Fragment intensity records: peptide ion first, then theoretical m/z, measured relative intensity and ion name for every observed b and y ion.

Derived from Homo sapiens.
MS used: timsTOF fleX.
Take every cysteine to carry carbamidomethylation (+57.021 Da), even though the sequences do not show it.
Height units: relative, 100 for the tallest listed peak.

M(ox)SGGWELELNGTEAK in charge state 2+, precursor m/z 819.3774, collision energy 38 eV
619.305		42 <y6>
861.431		84 <y8>
906.366		96 <b8>
974.515		100 <y9>
1019.450		44 <b9>
1103.558		81 <y10>

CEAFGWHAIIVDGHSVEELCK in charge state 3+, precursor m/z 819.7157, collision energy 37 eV
565.208		65 <b5>
853.930		43 <y15++>
864.413		38 <y7>
888.346		68 <b7>
890.417		100 <b16++>
946.970		38 <y16++>
975.481		60 <y17++>
1019.460		78 <b18++>
1049.015		51 <y18++>
1058.494		40 <y9>
1072.467		18 <b9>
1084.533		75 <y19++>

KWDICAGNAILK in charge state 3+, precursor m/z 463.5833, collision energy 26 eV
508.735		99 <b9++>
543.293		12 <b4>
565.277		58 <b10++>
703.323		62 <b5>
846.450		100 <y8>
945.425		14 <b8>
1016.462		74 <b9>

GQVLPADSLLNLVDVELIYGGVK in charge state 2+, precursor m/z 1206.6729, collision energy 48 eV
878.498		12 <y8>
881.473		43 <b9>
977.567		100 <y9>
994.557		30 <b10>
1092.594		11 <y10>
1191.662		27 <y11>

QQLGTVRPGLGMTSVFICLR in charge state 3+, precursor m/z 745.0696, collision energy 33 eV
725.881		62 <y13++>
803.931		37 <y14++>
807.455		8 <y6>
853.466		39 <y15++>
894.487		19 <y7>
903.990		18 <y16++>
932.500		86 <y17++>
973.503		18 <b18++>
989.042		100 <y18++>
995.534		95 <y8>
1107.627		7 <b11>

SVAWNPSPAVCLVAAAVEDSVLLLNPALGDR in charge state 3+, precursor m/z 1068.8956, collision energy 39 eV
634.372		47 <y12++>
742.352		83 <b7>
756.407		91 <y14++>
855.468		53 <y8>
968.552		100 <y9>
1009.510		45 <b10>
1081.636		77 <y10>
1232.167		79 <y24++>

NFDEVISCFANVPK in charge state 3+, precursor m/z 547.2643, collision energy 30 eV
763.371		53 <y13++>
922.445		100 <y8>
965.403		21 <b8>
1035.529		18 <y9>

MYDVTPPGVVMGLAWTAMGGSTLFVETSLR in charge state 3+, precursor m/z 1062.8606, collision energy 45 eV
851.462		17 <y7>
861.381		61 <b8>
878.440		100 <y16++>
960.450		72 <b9>
964.546		88 <y8>
1059.518		51 <b10>
1064.532		92 <y20++>
1065.594		16 <y9>
1209.647		69 <y11>

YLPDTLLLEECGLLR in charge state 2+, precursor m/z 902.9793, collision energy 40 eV
816.450		17 <b7>
876.424		86 <y7>
929.534		46 <b8>
989.508		56 <y8>
1058.577		65 <b9>
1102.593		100 <y9>

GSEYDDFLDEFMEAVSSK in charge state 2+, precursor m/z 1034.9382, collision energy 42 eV
898.434		32 <y8>
927.373		51 <b8>
1027.476		100 <y9>
1042.400		26 <b9>
1142.503		94 <y10>
1171.443		28 <b10>
1255.588		48 <y11>

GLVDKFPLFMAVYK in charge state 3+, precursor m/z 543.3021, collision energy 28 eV
758.391		21 <y6>
870.508		28 <b8>
871.475		40 <y7>
968.527		100 <y8>
1017.577		42 <b9>
1115.596		17 <y9>
1148.617		8 <b10>

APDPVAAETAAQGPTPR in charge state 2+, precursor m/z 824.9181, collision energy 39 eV
797.426		73 <y8>
852.410		12 <b9>
898.474		100 <y9>
994.484		25 <b11>
1027.517		45 <y10>
1098.554		24 <y11>
1122.543		30 <b12>
1169.591		29 <y12>